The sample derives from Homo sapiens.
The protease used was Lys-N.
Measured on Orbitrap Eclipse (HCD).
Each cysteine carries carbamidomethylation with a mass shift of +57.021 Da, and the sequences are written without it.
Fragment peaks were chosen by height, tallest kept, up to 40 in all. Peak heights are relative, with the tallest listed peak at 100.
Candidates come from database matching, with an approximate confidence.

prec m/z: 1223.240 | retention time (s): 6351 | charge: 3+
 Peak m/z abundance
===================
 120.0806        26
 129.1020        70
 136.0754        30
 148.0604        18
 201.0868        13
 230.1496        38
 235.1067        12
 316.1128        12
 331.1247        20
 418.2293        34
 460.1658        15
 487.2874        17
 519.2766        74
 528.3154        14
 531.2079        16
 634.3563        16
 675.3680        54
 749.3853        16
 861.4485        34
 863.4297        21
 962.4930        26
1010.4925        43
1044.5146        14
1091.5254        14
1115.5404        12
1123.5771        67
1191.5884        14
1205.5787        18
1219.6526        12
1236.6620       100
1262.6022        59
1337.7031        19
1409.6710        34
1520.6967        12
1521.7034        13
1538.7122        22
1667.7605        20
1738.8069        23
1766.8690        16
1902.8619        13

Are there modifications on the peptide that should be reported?
None to report.

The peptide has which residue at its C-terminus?
Glutamate, E.

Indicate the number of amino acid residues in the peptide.
It has 33 residues.

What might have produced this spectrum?
1. KSGTIFDNFLITNDEAYAEEFGNETWGVTKAAE (0.99)

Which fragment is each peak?
- 120.0806: Imm-F
- 136.0754: Imm-Y
- 148.0604: y1
- 201.0868: y2-18
- 230.1496: int(TK)
- 235.1067: int(AY)
- 316.1128: int(DEA)
- 331.1247: int(TND)
- 418.2293: y4
- 460.1658: int(TNDE)
- 487.2874: b5
- 519.2766: y5
- 634.3563: b6
- 675.3680: y7
- 749.3853: b7
- 861.4485: y8
- 863.4297: b8
- 962.4930: y9
- 1010.4925: b9
- 1123.5771: b10
- 1205.5787: y11
- 1236.6620: b11
- 1262.6022: y12
- 1337.7031: b12
- 1409.6710: y13
- 1520.6967: y14-18
- 1521.7034: y14-18 isotope
- 1538.7122: y14
- 1667.7605: y15
- 1738.8069: y16
- 1766.8690: b16

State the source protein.
Calreticulin (CALR, P27797), residues 322 to 354.